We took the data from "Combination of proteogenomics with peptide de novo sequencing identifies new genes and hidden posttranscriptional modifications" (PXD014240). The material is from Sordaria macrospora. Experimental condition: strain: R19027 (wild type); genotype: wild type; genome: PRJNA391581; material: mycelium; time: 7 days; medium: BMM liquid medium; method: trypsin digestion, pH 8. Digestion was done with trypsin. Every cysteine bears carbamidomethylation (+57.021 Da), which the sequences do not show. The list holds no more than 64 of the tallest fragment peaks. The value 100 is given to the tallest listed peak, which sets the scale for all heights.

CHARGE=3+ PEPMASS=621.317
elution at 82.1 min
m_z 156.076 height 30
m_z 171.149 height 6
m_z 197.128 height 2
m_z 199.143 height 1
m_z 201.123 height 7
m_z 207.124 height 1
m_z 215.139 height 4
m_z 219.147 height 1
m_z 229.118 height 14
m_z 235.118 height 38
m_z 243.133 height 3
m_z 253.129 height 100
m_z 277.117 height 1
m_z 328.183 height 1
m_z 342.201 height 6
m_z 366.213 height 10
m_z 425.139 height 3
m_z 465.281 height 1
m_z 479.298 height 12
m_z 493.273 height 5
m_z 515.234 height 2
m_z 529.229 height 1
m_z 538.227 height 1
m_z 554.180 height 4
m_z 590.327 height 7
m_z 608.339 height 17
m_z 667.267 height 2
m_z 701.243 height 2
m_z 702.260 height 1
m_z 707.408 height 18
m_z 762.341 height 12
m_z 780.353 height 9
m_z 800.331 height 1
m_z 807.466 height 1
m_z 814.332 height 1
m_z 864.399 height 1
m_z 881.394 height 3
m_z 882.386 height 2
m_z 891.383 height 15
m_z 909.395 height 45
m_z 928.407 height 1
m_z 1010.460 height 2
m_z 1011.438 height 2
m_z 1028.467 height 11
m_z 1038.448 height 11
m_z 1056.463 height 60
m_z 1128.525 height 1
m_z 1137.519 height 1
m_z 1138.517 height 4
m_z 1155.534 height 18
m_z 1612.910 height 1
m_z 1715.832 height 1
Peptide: EILHDGDEFVVEILPH
Conf.: 0.50
Close rivals: ELLHDGDEFVVEILPH - 0.50
These differ only by I and L, which have the same mass.
Ions assigned, taking the likeliest candidate:
156.076,y1+
171.149,int VV-CO
199.143,int VV
201.123,int VE-CO
215.139,a2+
229.118,int VE
235.118,y2-H2O+
243.133,b2+
253.129,y2+
277.117,int EF
342.201,int VEI
366.213,y3+
425.139,int HDGD
465.281,a4+
479.298,y4+
493.273,b4+
590.327,y5-H2O+
608.339,y5+
707.408,y6+
762.341,b7-H2O+
780.353,b7+
881.394,a8+
891.383,b8-H2O+
909.395,b8+
1028.467,a9+
1038.448,b9-H2O+
1056.463,b9+
1137.519,b10-H2O+
1155.534,b10+